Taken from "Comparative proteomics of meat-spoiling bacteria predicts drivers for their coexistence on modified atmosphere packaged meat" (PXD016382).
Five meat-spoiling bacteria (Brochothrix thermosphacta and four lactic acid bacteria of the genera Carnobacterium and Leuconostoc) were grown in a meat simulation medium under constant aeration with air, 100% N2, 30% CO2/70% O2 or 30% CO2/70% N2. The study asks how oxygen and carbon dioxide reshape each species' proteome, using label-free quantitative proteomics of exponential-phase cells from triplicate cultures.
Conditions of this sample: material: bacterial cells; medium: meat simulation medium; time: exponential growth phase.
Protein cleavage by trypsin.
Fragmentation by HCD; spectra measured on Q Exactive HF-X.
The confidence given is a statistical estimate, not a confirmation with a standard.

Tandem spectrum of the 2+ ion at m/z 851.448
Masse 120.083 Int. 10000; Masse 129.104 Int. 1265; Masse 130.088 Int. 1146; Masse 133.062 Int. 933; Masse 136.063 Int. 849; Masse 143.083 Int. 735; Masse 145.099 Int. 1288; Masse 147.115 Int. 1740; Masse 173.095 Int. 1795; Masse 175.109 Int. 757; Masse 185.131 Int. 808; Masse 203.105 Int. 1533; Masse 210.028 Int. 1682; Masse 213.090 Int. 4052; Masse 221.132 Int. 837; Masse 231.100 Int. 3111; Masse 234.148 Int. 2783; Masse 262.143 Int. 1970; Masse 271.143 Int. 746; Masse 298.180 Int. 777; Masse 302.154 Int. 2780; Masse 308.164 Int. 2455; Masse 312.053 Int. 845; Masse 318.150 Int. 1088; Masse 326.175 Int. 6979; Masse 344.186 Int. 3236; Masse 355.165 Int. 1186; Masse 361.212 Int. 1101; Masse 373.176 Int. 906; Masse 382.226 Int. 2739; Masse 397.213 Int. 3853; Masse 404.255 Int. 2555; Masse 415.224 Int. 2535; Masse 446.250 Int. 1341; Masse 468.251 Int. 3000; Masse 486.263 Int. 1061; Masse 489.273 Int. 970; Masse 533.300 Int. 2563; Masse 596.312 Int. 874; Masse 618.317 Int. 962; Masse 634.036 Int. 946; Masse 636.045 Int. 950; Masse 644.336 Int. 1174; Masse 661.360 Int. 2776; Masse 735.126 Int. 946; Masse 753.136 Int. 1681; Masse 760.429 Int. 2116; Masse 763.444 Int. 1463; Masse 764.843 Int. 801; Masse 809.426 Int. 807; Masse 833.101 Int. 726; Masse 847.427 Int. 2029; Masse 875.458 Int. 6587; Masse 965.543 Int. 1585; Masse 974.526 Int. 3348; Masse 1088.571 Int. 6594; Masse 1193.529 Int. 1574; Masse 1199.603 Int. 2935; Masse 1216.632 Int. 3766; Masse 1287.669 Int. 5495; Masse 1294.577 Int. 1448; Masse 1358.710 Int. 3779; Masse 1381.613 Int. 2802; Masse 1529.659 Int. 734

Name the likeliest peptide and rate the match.
ETIAAQNVDVQEGLSK
Confidence: confident

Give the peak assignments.
129.104 y1-H2O | 130.088 y1-NH3 | 143.083 int(AA) | 147.115 y1 | 185.131 int(IA) | 203.105 a2 | 213.090 b2-H2O | 231.100 b2 | 234.148 y2 | 271.143 int(AAQ) | 326.175 b3-H2O | 344.186 b3 | 397.213 b4-H2O | 404.255 y4 | 415.224 b4 | 468.251 b5-H2O | 486.263 b5 | 533.300 y5 | 596.312 b6-H2O | 644.336 y12++ | 661.360 y6 | 760.429 y7 | 809.426 b8-H2O | 875.458 y8 | 974.526 y9 | 1088.571 y10 | 1199.603 y11-NH3 | 1216.632 y11 | 1287.669 y12 | 1358.710 y13